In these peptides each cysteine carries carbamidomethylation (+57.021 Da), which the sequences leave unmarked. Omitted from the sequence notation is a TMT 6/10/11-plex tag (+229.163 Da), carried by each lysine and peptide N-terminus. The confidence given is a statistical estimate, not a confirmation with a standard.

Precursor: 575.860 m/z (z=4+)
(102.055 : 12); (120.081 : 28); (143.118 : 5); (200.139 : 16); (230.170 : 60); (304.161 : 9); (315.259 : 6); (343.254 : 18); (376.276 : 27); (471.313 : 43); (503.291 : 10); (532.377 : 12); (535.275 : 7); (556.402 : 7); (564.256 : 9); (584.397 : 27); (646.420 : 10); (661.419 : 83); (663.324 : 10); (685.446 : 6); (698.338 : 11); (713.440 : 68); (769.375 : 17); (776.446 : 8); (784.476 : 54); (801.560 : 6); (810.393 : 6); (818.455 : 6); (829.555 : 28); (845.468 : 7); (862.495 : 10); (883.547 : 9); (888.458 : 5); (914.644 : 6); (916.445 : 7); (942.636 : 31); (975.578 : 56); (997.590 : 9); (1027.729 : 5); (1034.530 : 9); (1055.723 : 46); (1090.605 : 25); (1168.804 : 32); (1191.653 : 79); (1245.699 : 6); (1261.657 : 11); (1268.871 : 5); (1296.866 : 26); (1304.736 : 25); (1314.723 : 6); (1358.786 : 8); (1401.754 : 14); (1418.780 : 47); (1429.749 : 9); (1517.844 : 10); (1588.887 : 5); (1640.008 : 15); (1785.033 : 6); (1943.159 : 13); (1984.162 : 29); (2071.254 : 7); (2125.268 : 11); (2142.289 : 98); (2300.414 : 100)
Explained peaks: 102.055 (imm E), 230.170 (tag ion), 315.259 (a(1)), 343.254 (b(1)), 376.276 (y(1)), 532.377 (y(2)), 661.419 (y(3)), 776.446 (y(4)), 801.560 (a(3)), 829.555 (b(3)), 888.458 (y(5)-17), 914.644 (a(4)), 942.636 (b(4)), 1027.729 (a(5)), 1055.723 (b(5)), 1168.804 (b(6)), 1245.699 (y(8)), 1268.871 (a(7)), 1296.866 (b(7)), 1358.786 (y(9)), 1640.008 (b(10)), 2300.414 (precursor)
Potential peptides:
1. LKEILLQVEDERK | secure
PTMs: only the fixed ones
Calculated monoisotopic mass: 2299.4084 Da
Explained intensity: 39%
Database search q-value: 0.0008
Precursor neutral mass: 2299.411 Da
Order not fixed by the main ion series: K2-E3, V8-E9

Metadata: Sample origin: Homo sapiens. Sample conditions: material: esophageal biopsy; multiplexed: Barrett's esophagus, paired adjacent normal and non-Barrett's control biopsies. Proteins were subjected to digestion with trypsin. The data come from Q Exactive HF-X. These are deconvoluted peaks, so an ion of higher charge, the precursor included, can appear at its 1+ m/z.